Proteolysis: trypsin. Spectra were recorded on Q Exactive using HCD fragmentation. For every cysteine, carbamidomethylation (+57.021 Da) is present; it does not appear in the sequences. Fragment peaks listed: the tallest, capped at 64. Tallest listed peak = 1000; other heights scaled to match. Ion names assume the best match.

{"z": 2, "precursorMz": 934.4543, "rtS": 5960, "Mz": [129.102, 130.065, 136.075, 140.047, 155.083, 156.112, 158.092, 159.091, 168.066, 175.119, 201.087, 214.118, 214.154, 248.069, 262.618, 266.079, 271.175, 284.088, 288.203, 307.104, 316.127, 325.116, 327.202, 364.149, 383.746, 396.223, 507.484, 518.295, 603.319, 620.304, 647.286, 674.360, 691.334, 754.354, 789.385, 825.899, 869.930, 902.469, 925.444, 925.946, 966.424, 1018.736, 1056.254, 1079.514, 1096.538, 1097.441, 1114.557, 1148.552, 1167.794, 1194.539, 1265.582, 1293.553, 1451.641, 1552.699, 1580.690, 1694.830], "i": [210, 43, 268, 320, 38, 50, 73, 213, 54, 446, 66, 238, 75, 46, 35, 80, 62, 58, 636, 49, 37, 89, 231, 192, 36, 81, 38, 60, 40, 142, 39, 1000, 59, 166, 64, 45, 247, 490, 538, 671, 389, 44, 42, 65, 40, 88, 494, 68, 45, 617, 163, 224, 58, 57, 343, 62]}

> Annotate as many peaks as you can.
136.075 imm. Y
158.092 y1-17
159.091 imm. W
175.119 y1
201.087 b2
271.175 y2-17
288.203 y2
316.127 WE internal
364.149 b3
603.319 y4
674.360 y5
754.354 b6
789.385 y6
825.899 y13-17^2+
869.930 y14^2+
902.469 y7
925.444 parent-18^2+
925.946 parent-17^2+
966.424 b8
1079.514 b9
1096.538 y9-18
1114.557 y9
1194.539 b10
1265.582 b11
1451.641 b12
1552.699 a13
1580.690 b13

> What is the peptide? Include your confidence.
EAYFSRPDIDAWELR
Match confidence: very high